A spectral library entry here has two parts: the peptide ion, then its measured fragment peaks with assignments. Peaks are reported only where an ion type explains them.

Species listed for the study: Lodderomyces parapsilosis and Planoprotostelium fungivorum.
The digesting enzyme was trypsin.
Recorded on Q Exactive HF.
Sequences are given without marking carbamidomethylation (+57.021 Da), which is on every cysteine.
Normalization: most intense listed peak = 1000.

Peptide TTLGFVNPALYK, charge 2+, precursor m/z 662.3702
120.081[824] imm(F)
129.102[423] y1-H2O
130.086[936] y1-NH3
136.075[176] imm(Y)
141.102[163] PA-CO internal
147.113[262] y1
169.096[235] PA internal
175.107[517] a2
185.092[1000] b2-H2O
203.102[550] b2
212.102[237] NP internal
282.182[508] PAL internal
283.138[257] NPA internal
310.176[341] y2
318.181[184] LGF internal
423.259[253] y3
445.246[226] PALY internal
591.347[717] y5
705.393[297] y6
804.461[255] y7
1008.547[407] y9
Match probability: 0.99

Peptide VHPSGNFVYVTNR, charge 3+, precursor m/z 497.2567
120.081[875] imm(F)
136.076[1000] imm(Y)
175.119[345] y1
185.092[104] PS internal
216.098[102] TN internal
237.135[262] b2
272.136[123] y2-NH3
289.161[101] y2
373.184[115] y3-NH3
390.210[303] y3
489.280[246] y4
503.225[129] PSGNF internal
592.282[347] b6
652.338[782] y5
711.362[115] a7
739.354[153] b7
Match probability: 0.99